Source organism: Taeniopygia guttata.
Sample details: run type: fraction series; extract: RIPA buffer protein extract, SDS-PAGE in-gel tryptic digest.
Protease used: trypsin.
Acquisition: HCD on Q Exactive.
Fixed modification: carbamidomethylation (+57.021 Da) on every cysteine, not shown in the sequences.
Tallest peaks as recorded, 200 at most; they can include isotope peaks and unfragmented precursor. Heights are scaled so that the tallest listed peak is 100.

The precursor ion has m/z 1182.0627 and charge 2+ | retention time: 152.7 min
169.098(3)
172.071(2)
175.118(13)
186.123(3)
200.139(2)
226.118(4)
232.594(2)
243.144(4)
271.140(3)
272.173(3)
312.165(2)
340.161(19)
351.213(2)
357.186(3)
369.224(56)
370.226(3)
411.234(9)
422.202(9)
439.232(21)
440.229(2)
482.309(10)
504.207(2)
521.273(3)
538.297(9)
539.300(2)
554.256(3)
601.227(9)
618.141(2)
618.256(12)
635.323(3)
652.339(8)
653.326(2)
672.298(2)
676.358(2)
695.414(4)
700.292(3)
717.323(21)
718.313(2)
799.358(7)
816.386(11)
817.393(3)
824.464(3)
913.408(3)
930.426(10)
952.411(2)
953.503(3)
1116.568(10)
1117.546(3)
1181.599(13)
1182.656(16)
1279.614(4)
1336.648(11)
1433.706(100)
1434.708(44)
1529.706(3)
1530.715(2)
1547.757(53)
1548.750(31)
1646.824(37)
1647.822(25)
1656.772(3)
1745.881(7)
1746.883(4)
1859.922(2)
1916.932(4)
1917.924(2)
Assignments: 175.12 -> y1, 272.17 -> y2, 369.22 -> y3, 482.31 -> y4, 695.41 -> y6, 824.46 -> y7, 953.50 -> y8, 1116.57 -> y9, 1279.61 -> y10, 1336.65 -> y11, 1433.71 -> y12, 1547.76 -> y13, 1646.82 -> y14, 1745.88 -> y15, 1859.92 -> y16, 1916.93 -> y17, 504.21 -> b5, 618.26 -> b6, 717.32 -> b7, 816.39 -> b8, 930.43 -> b9, 351.21 -> y3-H2O, 1529.71 -> y13-H2O, 601.23 -> b6-NH3, 700.29 -> b7-NH3, 799.36 -> b8-NH3, 913.41 -> b9-NH3, 169.10 -> internal PA, 172.07 -> internal GN, 226.12 -> internal PAG, 271.14 -> internal GNV, 340.16 -> internal PAGN, 439.23 -> internal PAGNV, 538.30 -> internal PAGNVV, 370.23 -> y3 13C, 539.30 -> internal PAGNVV 13C, 817.39 -> b8 13C, 1434.71 -> y12 13C, 1530.72 -> y13-H2O 13C, 1548.75 -> y13 13C, 1647.82 -> y14 13C, 1746.88 -> y15 13C, 1917.92 -> y17 13C
Call: YDPAGNVVNPGYYEENVLPPR (prob. 99%)
Modified residues: none
Formula: C107H155N27O34
Mass error: -5.1 ppm
Intensity explained: 85%
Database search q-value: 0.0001
From protein: Golgi-associated plant pathogenesis-related protein 1 (GLIPR2, H0ZEY4)
Organism: Taeniopygia guttata
Residues whose order the peaks leave open: Y1-A4, N16-V17